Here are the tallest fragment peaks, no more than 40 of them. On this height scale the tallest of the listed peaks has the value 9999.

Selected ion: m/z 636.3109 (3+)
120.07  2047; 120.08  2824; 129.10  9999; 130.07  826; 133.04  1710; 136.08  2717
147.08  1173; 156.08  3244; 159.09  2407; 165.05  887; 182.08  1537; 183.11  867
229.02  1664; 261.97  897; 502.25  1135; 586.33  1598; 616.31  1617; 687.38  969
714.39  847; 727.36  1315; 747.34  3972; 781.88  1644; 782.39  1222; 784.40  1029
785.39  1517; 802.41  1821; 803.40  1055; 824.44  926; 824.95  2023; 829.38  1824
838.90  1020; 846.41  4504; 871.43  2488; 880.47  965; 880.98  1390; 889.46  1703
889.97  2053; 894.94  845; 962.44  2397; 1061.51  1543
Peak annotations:
120.07: y1+ +T
616.31: y5+
747.34: y6+ +M
846.41: y7+ +V
586.33: b5+
687.38: b6+ +T
802.41: b7+ +D
962.44: b8+ +C[+57.0215]
1061.51: b9+ +V
781.88: b13++
829.38: y7-NH3+
784.40: b7-H2O+
785.39: b7-NH3+
502.25: internal VMRD
133.04: C(cam) immonium
159.09: W immonium
Interpretation: KWGTLTDC[+57.0215]VVMRDPQT
Confidence in the match: confident
Theoretical neutral mass: 1905.9077 Da | Precursor mass error: +1.7 ppm | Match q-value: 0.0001 | Source protein: Heterogeneous nuclear ribonucleoprotein A3 (HNRNPA3, P51991) | Protein positions: 57-72 | Neutral mass: 1905.911 Da | Residues the ladder does not order: K1-L5, R12-D13, P14-Q15

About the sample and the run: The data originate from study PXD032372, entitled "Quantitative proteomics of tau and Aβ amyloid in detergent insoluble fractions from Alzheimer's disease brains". Sample species: Homo sapiens. The sample: material: frontal cortex; clinical group: Alzheimer's disease. Digestion of the proteins employed Lys-N. Acquired on Orbitrap Eclipse with HCD.